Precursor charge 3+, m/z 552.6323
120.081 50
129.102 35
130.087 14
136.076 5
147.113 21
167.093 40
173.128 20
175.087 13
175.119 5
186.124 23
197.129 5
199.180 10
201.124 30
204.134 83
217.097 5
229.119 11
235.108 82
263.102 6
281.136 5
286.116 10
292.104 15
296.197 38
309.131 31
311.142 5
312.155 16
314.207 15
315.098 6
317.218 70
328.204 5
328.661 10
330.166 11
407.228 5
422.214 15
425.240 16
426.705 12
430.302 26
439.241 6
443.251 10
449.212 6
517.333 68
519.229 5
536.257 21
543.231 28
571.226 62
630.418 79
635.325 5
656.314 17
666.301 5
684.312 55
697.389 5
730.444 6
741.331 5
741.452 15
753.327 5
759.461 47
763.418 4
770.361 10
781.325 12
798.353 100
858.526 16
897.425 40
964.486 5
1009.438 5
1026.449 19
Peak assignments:
ion	m/z
y(1) +K	147.113
y(2) +G	204.134
y(3) +L	317.218
y(4) +L	430.302
y(5) +S	517.333
y(6) +L	630.418
y(7) +E	759.461
y(8) +V	858.526
y(12)++	697.389
b(2) +DF	263.102
b(4) +NH[Carbamidomethyl]	571.226
b(4)++	286.116
b(5) +I	684.312
b(6) +N	798.353
b(7) +V	897.425
b(7)++	449.212
y(1)-H2O	129.102
y(1)-NH3	130.087
y(2)-H2O	186.124
y(7)-H2O	741.452
b(5)-H2O	666.301
b(6)-NH3	781.325
b(8)-NH3	1009.438
a(2)	235.108
a(4)	543.231
a(5)	656.314
a(6)	770.361
int LS-CO	173.128
int LS	201.124
int VE	229.119
int NH[Carbamidomethyl]-CO	281.136
int LSL-H2O	296.197
int NH[Carbamidomethyl]	309.131
int ELS-H2O	312.155
int LSL	314.207
int ELS	330.166
int NH[Carbamidomethyl]I	422.214
int ELSL	443.251
int NH[Carbamidomethyl]IN	536.257
imm. F	120.081
First choice: DFNH[Carbamidomethyl]INVELSLLGK
Match confidence: 65%
Other candidates: another sequence or form (prob. 35%)
Observed mass: 1654.875 Da

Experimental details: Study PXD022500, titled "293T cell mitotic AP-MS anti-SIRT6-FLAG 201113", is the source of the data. The sample under study is from Homo sapiens. The protein sample was treated with trypsin for digestion. Tandem mass spectra were obtained on Q Exactive HF by means of HCD fragmentation.